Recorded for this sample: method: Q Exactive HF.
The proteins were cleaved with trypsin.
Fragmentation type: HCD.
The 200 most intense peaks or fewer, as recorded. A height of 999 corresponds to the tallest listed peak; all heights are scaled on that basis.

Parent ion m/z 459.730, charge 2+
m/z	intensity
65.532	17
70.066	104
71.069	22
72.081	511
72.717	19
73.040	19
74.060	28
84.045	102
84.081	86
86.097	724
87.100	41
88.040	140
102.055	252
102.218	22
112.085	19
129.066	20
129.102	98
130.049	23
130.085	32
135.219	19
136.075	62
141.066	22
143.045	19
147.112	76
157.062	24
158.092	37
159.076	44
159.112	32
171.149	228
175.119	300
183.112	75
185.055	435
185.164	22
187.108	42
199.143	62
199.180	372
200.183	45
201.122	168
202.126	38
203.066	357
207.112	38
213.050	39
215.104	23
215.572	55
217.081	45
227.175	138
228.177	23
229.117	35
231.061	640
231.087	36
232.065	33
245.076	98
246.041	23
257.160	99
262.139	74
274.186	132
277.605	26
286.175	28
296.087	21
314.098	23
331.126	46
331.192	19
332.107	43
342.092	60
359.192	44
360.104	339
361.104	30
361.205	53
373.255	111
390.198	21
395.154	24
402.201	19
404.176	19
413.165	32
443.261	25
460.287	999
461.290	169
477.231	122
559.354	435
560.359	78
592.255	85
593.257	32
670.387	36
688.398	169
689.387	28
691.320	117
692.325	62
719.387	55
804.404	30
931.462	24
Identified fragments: imm. V at 72.081; imm. E-H2O at 84.045; a1 at 88.040; imm. E at 102.055; y1-NH3 at 158.092; int. VS-CO at 159.112; int. VV-CO at 171.149; y1 at 175.119; int. VS at 187.108; int. VV at 199.143; int. EV-CO at 201.122; int. EV-CO isotope at 202.126; a2 at 203.066; b2-H2O at 213.050; int. DE-CO at 217.081; int. EV at 229.117; b2 at 231.061; b2 isotope at 232.065; int. DE at 245.076; y2-NH3 at 257.160; y2 at 274.186; int. VSV at 286.175; a3 at 332.107; b3-H2O at 342.092; b3 at 360.104; b3 isotope at 361.104; y3 at 373.255; y4-NH3 at 443.261; y5 at 559.354; y5 isotope at 560.359; y6-H2O at 670.387; y6 at 688.398
Candidate: DDEVSVVR
Chance of being right: 0.95
Elemental formula: C37H63N11O16
Theoretical neutral mass: 917.4454 Da
Matched intensity: 49%
Bond coverage: 5 of 7
Measured neutral mass: 917.445 Da